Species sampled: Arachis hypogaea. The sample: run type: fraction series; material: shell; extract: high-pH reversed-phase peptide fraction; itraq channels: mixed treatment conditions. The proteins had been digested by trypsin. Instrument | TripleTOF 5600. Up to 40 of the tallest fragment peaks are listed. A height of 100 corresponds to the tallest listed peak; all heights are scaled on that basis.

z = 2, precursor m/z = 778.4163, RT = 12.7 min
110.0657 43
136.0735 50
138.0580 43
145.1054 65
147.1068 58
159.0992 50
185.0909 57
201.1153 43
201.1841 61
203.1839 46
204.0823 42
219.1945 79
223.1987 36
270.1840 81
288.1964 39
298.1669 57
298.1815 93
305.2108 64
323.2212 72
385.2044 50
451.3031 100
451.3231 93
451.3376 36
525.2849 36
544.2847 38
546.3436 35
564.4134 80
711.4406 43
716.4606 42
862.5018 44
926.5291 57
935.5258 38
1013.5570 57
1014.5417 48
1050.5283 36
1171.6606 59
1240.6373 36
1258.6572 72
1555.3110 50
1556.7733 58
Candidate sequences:
1) (+42.01)-AALSGTSSQM(+15.99)IK(+304.21) (99%)
Formula: C58[13C]7H114N17[15N]O23S
Error: -3.2 ppm
Intensity explained: 36%
Cleavages seen: 8 of 11
Protein: NAD(P)H dehydrogenase (quinone) (Ahy_B05g076670, A0A444Z467)
Measured neutral mass: 1554.818 Da
Residues whose order the peaks leave open: A1-A2, G5-T6, S8-Q9
Fragment ions: b2 (185.0909) | a3 (270.1840) | b3 (298.1815) | whole tag (305.2108) | b4 (385.2044) | y1 (451.3231) | y2 (564.4134) | y3 (711.4406) | y5 (926.5291) | y6 (1013.5570) | y9-H2O (1240.6373) | y9 (1258.6572)